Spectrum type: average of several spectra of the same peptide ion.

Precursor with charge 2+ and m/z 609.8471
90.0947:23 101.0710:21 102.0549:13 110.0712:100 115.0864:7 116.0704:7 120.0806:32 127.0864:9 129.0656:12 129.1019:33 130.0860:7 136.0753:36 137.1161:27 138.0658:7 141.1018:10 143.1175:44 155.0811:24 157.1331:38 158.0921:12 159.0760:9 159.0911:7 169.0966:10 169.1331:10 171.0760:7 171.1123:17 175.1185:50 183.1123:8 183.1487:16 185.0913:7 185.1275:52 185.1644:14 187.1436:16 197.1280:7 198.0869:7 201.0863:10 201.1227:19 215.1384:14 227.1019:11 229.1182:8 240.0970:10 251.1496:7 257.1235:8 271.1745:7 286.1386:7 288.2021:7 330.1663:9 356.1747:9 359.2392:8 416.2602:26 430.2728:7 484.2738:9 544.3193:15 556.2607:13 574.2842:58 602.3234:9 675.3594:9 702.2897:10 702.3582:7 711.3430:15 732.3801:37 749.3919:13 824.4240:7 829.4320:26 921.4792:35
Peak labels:
y4	574.2842
y5	711.3430
y5^2	356.1747
y6	824.4240
y7	921.4792
b2	185.1275
a2	157.1331
imm. E	102.0549
imm. H	110.0712
imm. Y	136.0753
Best match: LALPLHPEYR[Label:13C(6)15N(4)] - firm, 99%
Modified residues: a heavy SILAC label on R10
Theoretical neutral mass: 1217.6796 Da
Matched intensity: 32%
Order not fixed by the main ion series: L1-A2, P7-R10

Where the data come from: Sample source (organism): Escherichia coli. Fragmentation was carried out by HCD.